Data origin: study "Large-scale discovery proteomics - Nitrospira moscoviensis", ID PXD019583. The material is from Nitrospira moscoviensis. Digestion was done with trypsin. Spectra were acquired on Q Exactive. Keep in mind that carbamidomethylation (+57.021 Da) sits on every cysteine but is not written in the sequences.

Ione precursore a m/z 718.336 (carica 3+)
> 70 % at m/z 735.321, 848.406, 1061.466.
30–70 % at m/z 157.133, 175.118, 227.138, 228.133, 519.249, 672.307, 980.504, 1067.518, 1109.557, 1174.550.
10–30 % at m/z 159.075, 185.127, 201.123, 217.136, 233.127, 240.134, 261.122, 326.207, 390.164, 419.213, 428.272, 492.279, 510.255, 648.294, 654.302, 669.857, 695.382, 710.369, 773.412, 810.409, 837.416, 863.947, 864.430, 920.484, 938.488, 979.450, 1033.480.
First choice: REPGMTPYELMLSESQER (confidence 0.90)
Mods: none
Chemical formula: C90H145N25O32S2
Intensity explained: 42%
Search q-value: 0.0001
Species: Nitrospira moscoviensis
Observed mass: 2151.986 Da
Residues the ladder does not order: R1-T6, P7-E9, S15-E17
Labelled peaks: {"175.118": "y1", "390.164": "internal-PYE", "519.249": "y4", "648.294": "y5", "654.302": "b6-18", "672.307": "b6", "735.321": "y6", "848.406": "y7", "979.450": "y8", "1061.466": "b9", "1174.550": "b10"}